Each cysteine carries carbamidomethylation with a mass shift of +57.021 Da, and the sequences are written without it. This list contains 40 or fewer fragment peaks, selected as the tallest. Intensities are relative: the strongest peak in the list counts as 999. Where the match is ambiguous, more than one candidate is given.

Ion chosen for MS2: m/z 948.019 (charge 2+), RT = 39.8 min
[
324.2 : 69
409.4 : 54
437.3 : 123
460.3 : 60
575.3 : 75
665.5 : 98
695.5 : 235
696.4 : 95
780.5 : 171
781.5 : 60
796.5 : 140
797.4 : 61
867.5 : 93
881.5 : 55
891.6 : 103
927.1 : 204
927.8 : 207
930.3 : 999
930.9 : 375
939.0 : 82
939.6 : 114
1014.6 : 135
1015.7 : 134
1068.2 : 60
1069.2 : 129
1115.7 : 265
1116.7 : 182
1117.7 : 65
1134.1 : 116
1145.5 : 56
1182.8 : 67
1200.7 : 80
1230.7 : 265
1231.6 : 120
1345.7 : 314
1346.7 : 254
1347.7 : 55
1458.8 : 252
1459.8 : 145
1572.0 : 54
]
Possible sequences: {"IPLIIDN[+0.9840]TFATPYLFR": "confident"}
Mods: deamidation on N7
Chemical formula: C92H139N19O24
Calculated mass: 1894.0240 Da
Bond coverage: 10 of 15
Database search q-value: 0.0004
Precursor neutral mass: 1894.023 Da
Order not fixed by the main ion series: P2-L3, P12-R16
Peaks accounted for: b3+ at 324.2, a4+ at 409.4, b4+ at 437.3, b6+ at 665.5, y5+ at 695.5, y5+ 13C at 696.4, b7+ at 780.5, b7+ 13C at 781.5, y6+ at 796.5, y6+ 13C at 797.4, y7+ at 867.5, b8+ at 881.5, y15++ at 891.6, p-H2O++ at 939.0, y8+ at 1014.6, y9+ at 1115.7, y9+ 13C at 1116.7, b11-H2O+ at 1182.8, b11+ at 1200.7, y10+ at 1230.7, y10+ 13C at 1231.6, y11+ at 1345.7, y11+ 13C at 1346.7, y12+ at 1458.8, y12+ 13C at 1459.8, y13+ at 1572.0

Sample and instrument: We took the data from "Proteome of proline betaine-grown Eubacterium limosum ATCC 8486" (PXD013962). Sample origin: Eubacterium limosum. The sample: strain: ATCC 8486; material: cells; medium: defined medium with 50 mM proline betaine; treatment: growth substrate proline betaine. For digestion, trypsin was used. MS instrument: Orbitrap Fusion. Fragment tolerance: 0.5 m/z.